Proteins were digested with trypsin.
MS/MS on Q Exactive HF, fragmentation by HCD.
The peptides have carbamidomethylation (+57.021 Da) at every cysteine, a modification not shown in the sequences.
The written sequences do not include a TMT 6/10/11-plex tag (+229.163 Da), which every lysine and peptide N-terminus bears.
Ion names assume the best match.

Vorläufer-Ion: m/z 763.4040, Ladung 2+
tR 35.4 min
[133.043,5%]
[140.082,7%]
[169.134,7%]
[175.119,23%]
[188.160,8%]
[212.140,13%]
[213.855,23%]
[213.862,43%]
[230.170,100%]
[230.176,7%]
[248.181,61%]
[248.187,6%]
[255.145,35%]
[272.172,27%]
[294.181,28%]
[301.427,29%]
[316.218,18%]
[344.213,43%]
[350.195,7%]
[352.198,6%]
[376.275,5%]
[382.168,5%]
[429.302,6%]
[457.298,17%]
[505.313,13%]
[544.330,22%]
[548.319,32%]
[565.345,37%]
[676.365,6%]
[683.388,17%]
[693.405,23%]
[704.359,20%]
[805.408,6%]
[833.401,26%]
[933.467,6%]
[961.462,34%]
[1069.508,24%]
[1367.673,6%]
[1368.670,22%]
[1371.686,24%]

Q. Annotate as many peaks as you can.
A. 133.04 = imm. C(cam) | 175.12 = y1+ | 230.17 = cleaved tag | 255.15 = y2-NH3+ | 272.17 = y2+ | 294.18 = internal PPV | 316.22 = a1+ | 344.21 = b1+ | 429.30 = a2+ | 457.30 = b2+ | 544.33 = b3+ | 548.32 = y5-NH3+ | 565.35 = y5+ | 676.37 = a4+ | 693.41 = y6+ | 704.36 = b4+ | 805.41 = a5+ | 833.40 = b5+ | 933.47 = a6+ | 961.46 = b6+ | 1069.51 = y9+

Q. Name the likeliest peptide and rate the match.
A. NLSCEQPPVPR (99%)

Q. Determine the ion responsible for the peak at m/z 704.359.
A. The signal at m/z 704.359 is annotated b4+: the first 4 residues (NLSC), charge 1+.

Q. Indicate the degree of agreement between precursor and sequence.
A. Theory gives m/z 763.4034; the error is then +0.8 ppm.

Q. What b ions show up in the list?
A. b1, b2, b3, b4, b5 and b6.